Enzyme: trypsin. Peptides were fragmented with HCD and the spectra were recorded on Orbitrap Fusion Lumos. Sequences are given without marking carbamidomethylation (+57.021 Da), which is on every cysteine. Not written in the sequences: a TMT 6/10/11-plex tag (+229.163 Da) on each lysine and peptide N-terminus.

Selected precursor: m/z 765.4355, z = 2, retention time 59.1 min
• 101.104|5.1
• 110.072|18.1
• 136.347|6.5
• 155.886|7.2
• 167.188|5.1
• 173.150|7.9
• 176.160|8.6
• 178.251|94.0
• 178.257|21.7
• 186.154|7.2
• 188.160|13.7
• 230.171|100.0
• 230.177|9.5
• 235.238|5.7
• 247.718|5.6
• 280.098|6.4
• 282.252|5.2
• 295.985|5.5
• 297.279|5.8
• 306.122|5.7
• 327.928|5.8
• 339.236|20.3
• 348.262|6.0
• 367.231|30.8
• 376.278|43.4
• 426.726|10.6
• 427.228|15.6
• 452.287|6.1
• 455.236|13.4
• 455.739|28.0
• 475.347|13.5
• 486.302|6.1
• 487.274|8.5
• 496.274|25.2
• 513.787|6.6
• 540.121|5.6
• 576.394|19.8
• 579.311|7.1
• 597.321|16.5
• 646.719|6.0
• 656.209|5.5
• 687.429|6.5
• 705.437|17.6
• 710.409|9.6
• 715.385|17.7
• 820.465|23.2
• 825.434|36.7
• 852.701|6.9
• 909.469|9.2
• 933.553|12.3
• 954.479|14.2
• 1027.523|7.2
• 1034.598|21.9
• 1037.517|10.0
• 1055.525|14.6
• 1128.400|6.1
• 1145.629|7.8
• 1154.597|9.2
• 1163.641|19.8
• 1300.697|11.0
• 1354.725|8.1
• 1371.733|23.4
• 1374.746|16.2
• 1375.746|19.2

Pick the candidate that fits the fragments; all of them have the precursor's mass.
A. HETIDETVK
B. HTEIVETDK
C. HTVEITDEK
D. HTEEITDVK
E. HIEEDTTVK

Choice A, HETIDETVK. Per candidate, the matched b and y ions number 16 for A, 8 for B, 4 for C, 8 for D and 8 for E.

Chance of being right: 0.99
What each peak is:
230.171  whole tag
376.278  y1
825.434  b5
367.231  b1
496.274  b2
820.465  y5
1034.598  y7
339.236  a1
1163.641  y8
576.394  y3
110.072  Imm-H
705.437  y4
597.321  b3
1055.525  b7
954.479  b6
475.347  y2
933.553  y6
1037.517  b7-H2O
710.409  b4
1154.597  b8
1145.629  y8-H2O
579.311  b3-H2O
687.429  y4-H2O